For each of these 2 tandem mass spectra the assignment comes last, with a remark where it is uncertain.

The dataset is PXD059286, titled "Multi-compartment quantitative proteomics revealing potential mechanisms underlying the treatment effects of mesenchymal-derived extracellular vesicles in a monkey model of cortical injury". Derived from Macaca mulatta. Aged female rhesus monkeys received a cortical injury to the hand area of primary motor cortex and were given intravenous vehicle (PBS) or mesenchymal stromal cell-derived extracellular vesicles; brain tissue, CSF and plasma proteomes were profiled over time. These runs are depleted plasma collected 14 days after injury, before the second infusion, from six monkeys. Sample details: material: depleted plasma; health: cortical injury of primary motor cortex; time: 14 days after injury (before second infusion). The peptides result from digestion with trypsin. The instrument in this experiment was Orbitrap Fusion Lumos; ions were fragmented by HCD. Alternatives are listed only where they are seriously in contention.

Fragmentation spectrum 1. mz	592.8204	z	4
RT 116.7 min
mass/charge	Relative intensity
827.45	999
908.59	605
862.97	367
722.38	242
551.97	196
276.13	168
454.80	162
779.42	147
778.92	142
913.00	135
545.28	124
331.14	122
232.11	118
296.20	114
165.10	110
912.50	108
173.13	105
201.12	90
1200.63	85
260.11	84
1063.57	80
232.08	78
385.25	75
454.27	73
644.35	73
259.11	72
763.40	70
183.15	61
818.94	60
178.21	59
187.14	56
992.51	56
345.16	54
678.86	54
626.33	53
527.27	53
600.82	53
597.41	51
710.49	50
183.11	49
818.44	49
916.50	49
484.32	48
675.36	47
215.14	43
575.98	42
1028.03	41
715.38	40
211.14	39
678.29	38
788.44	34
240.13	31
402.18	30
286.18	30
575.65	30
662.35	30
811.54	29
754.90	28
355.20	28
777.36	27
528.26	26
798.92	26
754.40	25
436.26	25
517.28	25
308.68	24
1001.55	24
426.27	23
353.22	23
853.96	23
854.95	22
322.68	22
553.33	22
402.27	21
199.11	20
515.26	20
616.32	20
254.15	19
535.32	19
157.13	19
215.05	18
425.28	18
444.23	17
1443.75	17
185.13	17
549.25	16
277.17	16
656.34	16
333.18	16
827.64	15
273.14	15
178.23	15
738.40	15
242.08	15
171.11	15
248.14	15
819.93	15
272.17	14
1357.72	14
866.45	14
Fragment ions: y3 (333.18) | y5 (675.36) | y6 (788.44) | y7 (916.50) | y8 (1063.57) | y8^3+ (355.20) | y9 (1200.63) | y9^2+ (600.82) | y11^2+ (678.86) | y12 (1443.75) | y12^2+ (722.38) | y13^2+ (778.92) | y14^2+ (827.45) | y14^3+ (551.97) | y15^2+ (862.97) | y15^3+ (575.65) | y16^2+ (912.50) | y17^2+ (992.51) | y18^2+ (1028.03) | b2 (201.12) | b5 (545.28) | b6 (644.35) | b7 (715.38) | y14-H2O^2+ (818.44) | y14-NH3^2+ (818.94) | y15-H2O^2+ (853.96) | b2-H2O (183.11) | b3-H2O (296.20) | b5-H2O (527.27) | b6-H2O (626.33) | a2 (173.13) | a5 (517.28) | int. LA-CO (157.13) | int. VA (171.11) | int. PL-CO (183.15) | int. LA (185.13) | int. TL-CO (187.14) | int. PL (211.14) | int. TL (215.14) | int. AC(+57.02) (232.08) | int. C(+57.02)V-CO (232.11) | int. FQ-CO (248.14) | int. C(+57.02)V (260.11) | int. FQ (276.13) | int. TLA (286.18) | int. AC(+57.02)V (331.14) | int. LAC(+57.02) (345.16) | int. AC(+57.02)VA (402.18) | int. LAC(+57.02)V (444.23) | int. PLSGV (454.27) | y15^3+ iso1 (575.98) | y13^2+ iso1 (779.42) | y16^2+ iso1 (913.00)
Matches:
#1 VTLAC(+57.02)VAPLSGVHFQLWRGEK	75%

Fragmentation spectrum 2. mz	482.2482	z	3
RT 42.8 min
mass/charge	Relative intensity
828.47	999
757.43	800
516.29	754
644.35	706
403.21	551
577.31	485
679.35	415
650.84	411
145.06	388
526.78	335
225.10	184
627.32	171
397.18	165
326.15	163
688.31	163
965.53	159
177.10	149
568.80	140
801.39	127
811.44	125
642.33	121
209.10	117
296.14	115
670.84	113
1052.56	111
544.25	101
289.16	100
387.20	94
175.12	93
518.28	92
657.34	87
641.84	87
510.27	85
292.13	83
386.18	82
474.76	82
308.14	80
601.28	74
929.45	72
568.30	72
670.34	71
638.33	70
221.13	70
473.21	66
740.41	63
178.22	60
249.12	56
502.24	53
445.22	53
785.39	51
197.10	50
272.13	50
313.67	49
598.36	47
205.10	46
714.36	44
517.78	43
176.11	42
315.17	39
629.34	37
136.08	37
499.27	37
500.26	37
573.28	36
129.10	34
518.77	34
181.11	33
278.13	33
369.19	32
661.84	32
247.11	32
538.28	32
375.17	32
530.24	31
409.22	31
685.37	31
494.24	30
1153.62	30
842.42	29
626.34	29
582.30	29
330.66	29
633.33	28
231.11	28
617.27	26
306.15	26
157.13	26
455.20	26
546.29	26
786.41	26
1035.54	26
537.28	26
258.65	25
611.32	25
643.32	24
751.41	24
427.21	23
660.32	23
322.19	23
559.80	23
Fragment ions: y1 (175.12) | y2 (289.16) | y3 (403.21) | y4 (516.29) | y4^2+ (258.65) | y5 (644.35) | y6 (757.43) | y7 (828.47) | y8 (965.53) | y9 (1052.56) | y9^2+ (526.78) | y10 (1153.62) | y10^2+ (577.31) | y11^2+ (650.84) | y12^2+ (679.35) | b2 (145.06) | b3 (292.13) | b6 (617.27) | b7 (688.31) | b8 (801.39) | b9 (929.45) | y2-NH3 (272.13) | y3-NH3 (386.18) | y4-NH3 (499.27) | y5-NH3 (627.32) | y6-NH3 (740.41) | y7-NH3 (811.44) | y8-NH3^2+ (474.76) | y9-NH3 (1035.54) | y9-H2O^2+ (517.78) | y10-H2O^2+ (568.30) | y10-NH3^2+ (568.80) | y11-H2O^2+ (641.84) | y11-NH3^2+ (642.33) | y12-NH3^2+ (670.84) | b4-H2O (375.17) | int. GF-CO (177.10) | int. HA-CO (181.11) | int. SH-CO (197.10) | int. GF (205.10) | int. HA (209.10) | int. FT-CO (221.13) | int. SH (225.10) | int. FT-H2O (231.11) | int. FT (249.12) | int. SHA-H2O (278.13) | int. SHA (296.14) | int. GFT (306.15) | int. TSH-H2O (308.14) | int. HAL (322.19) | int. TSH (326.15) | int. TSHA (397.18) | int. SHAL (409.22) | int. FTSH (473.21)
Matches:
#1 SGFTSHALQLNNR	75%